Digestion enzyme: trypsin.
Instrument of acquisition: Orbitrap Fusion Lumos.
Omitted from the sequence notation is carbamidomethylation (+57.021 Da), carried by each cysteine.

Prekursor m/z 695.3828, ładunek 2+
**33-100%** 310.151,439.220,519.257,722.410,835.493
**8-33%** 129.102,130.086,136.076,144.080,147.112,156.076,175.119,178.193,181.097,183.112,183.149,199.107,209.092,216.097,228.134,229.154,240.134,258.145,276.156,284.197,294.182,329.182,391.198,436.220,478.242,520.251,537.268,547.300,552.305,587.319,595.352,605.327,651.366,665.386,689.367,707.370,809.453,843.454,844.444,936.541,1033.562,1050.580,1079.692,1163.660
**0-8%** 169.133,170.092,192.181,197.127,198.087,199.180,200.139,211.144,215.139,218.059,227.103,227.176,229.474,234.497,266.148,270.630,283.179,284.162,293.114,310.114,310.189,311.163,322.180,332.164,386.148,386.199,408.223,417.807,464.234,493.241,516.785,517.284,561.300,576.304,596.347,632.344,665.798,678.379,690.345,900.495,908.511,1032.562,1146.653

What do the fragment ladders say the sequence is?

Precursor record: m/z 695.3828 | charge 2+ | neutral mass 1388.751 Da.

y ions read from the C-terminal end; the starting point is water plus a proton (19.018):
y1 147.112: +128.094 = K
y2 276.156: +129.044 = E
y3 439.220: +163.064 = Y
y4 552.305: +113.085 = L/I
y5 665.386: +113.081 = L/I
y6 722.410: +57.024 = G
y7 835.493: +113.083 = L/I
y8 936.541: +101.048 = T
y9 1050.580: +114.039 = N
y10 1163.660: +113.080 = L/I
Last y ion to MH+: 226.10 = a gap (could be E + P, in either order)

Together the steps give [226.10 Da]LNTLGLLYEK, with each open stretch written as its mass. Any L could be I.

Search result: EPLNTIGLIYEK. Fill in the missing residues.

EP accounts for the 226.10 gap (calc. 226.095).
Total: 1388.755 Da calculated, 1388.751 Da from the precursor.

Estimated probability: 99%
What each peak is: y1-H2O+ at 129.102; y1-NH3+ at 130.086; immonium Y at 136.076; y1+ at 147.112; internal PL-CO at 183.149; internal TI-H2O at 197.127; internal NT-H2O at 198.087; a2+ at 199.107; internal LI-CO at 199.180; internal LN-CO at 200.139; b2-H2O+ at 209.092; internal PL at 211.144; internal TI at 215.139; internal NT at 216.097; b2+ at 227.103; internal LI at 227.176; internal LN at 228.134; y2-H2O+ at 258.145; y2+ at 276.156; internal IGL at 284.197; internal YE at 293.114; b3-H2O+ at 322.180; internal LNT at 329.182; b4-H2O+ at 436.220; y3+ at 439.220; y9-H2O++ at 516.785; y9-NH3++ at 517.284; b5-H2O+ at 537.268; y4+ at 552.305; y5+ at 665.386; b7-H2O+ at 707.370; y6+ at 722.410; y7+ at 835.493; y8+ at 936.541; y9-H2O+ at 1032.562; y9-NH3+ at 1033.562; y9+ at 1050.580; y10-NH3+ at 1146.653; y10+ at 1163.660